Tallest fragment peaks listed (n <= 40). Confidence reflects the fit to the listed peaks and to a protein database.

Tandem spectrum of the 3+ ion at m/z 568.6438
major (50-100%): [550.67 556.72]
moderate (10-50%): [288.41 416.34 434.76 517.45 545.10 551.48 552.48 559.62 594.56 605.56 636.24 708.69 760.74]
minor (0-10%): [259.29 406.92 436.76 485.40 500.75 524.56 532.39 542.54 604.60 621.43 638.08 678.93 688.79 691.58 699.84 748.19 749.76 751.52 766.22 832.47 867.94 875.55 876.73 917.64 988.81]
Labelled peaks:
m/z 288.41: y2 +LR
m/z 416.34: y3 +Q
m/z 517.45: y4 +T
m/z 259.29: y4^2
m/z 604.60: y5 +S
m/z 832.47: y7 +DL
m/z 559.62: y10^2 +TLA
m/z 760.74: y14^2
m/z 436.76: b9^2
m/z 485.40: b10-18^2
m/z 636.24: b13-18^2
m/z 550.67: y10-18^2 or b11^2
Matches: {"LASVESTLADLSTQLR": 0.99}
Elemental formula: C72H126N20O27 | Calculated mass: 1702.9101 Da | Intensity explained: 34% | Bond coverage: 7 of 15 | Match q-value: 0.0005 | Measured neutral mass: 1702.910 Da

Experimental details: The study covers Bathymodiolus thermophilus and Bathymodiolus azoricus. Experimental condition: material: gill tissue. Proteins were subjected to digestion with trypsin. Low-resolution MS/MS; allow 0.5 m/z on fragment masses.